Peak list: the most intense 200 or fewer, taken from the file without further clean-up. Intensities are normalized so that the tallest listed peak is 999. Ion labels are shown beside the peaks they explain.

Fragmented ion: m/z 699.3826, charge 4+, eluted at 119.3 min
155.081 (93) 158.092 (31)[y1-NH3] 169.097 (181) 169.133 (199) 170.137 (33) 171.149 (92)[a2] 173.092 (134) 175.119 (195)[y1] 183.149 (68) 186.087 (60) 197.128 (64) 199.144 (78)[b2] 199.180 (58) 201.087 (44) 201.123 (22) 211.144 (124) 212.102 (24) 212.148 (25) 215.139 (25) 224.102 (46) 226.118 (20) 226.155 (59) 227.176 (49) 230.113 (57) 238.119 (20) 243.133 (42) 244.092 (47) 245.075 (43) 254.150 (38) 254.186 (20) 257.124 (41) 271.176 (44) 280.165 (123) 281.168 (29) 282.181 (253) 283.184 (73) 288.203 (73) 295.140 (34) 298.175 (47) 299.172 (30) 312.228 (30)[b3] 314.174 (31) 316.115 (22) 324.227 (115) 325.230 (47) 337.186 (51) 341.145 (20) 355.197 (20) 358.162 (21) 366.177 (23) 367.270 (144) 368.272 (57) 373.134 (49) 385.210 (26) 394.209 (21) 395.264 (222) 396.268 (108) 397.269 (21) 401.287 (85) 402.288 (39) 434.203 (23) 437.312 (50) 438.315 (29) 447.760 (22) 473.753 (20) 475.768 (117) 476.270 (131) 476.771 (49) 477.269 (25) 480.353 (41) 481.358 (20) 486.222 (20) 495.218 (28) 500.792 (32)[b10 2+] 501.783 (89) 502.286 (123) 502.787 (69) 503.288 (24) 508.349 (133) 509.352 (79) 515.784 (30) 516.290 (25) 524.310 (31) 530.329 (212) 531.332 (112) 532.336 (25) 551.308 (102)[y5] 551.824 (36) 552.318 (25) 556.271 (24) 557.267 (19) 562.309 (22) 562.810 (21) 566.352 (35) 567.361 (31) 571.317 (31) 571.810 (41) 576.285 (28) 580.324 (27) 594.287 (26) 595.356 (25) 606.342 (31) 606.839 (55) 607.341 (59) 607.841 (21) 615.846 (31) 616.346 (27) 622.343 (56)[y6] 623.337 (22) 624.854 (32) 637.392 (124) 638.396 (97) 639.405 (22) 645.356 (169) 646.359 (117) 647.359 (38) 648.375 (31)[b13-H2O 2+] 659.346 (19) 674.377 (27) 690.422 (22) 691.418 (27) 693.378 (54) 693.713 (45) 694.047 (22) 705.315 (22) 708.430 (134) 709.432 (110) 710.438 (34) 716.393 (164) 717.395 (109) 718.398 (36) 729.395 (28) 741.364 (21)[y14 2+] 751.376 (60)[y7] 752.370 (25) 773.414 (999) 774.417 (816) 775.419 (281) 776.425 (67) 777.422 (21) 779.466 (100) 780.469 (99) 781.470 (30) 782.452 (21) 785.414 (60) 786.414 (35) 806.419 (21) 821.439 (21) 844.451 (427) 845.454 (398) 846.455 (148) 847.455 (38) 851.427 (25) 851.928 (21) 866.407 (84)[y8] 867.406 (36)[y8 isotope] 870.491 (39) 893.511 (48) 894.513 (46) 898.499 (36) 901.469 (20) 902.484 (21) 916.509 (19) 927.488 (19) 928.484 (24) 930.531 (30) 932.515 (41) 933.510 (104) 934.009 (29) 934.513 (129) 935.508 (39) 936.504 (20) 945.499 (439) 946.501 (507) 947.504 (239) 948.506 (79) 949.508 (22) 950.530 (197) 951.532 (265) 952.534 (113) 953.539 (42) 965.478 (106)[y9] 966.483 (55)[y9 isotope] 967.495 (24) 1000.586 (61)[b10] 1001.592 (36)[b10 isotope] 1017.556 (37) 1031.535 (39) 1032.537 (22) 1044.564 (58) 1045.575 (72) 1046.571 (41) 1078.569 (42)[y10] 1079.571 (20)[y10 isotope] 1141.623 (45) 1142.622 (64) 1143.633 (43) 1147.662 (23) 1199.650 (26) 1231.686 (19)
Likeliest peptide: VVLLLGHNPGIAEFAGQIVDEAPAHAR 90%
Mods: none; Formula: C126H200N36O36; Theoretical neutral mass: 2793.4926 Da; Intensity explained: 8%; Species: Ruegeria pomeroyi; Precursor neutral mass: 2793.501 Da

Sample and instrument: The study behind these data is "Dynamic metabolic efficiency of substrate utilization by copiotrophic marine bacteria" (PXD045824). Organisms in this study: Alteromonas macleodii and Ruegeria pomeroyi DSS-3. Experimental condition: strain: DSS-3; material: cells; medium: acetate. The peptides come from proteins digested with trypsin. The instrument was Orbitrap Fusion.